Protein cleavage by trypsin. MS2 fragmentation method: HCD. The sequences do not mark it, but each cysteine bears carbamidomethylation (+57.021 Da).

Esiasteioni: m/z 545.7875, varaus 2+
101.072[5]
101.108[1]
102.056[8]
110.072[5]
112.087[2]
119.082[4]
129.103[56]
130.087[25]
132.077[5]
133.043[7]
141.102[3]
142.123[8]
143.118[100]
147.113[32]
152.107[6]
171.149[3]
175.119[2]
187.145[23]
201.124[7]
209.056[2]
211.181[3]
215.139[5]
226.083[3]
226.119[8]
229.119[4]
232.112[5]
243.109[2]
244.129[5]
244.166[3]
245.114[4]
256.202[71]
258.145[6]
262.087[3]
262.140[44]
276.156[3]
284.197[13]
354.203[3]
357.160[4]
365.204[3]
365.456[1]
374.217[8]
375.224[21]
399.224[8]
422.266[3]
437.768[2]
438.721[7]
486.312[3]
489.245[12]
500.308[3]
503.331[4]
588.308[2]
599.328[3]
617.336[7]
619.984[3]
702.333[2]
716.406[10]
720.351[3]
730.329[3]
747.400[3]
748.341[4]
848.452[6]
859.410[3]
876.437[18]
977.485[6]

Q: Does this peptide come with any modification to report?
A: Modifications to report: none.

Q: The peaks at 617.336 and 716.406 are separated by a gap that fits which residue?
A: The spacing of 99.070 matches valine (V), whose residue mass is 99.068.

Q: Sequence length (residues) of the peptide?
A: A total of 9 residues.

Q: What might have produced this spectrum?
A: LTCVQRGEK (confidence 99%)

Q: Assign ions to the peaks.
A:
immonium Q 101.072
immonium K 101.108
immonium E 102.056
immonium R-NH3 112.087
y1-H2O 129.103
y1-NH3 130.087
immonium C(cam) 133.043
y1 147.113
a2 187.145
b2 215.139
y2-H2O 258.145
y2 276.156
b3-H2O 357.160
y7++ 438.721
y8++ 489.245
y5-H2O 599.328
y5 617.336
y6 716.406
y7-NH3 859.410
y7 876.437
y8 977.485

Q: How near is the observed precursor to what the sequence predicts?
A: The expected m/z is 545.7873, making the error +0.3 ppm.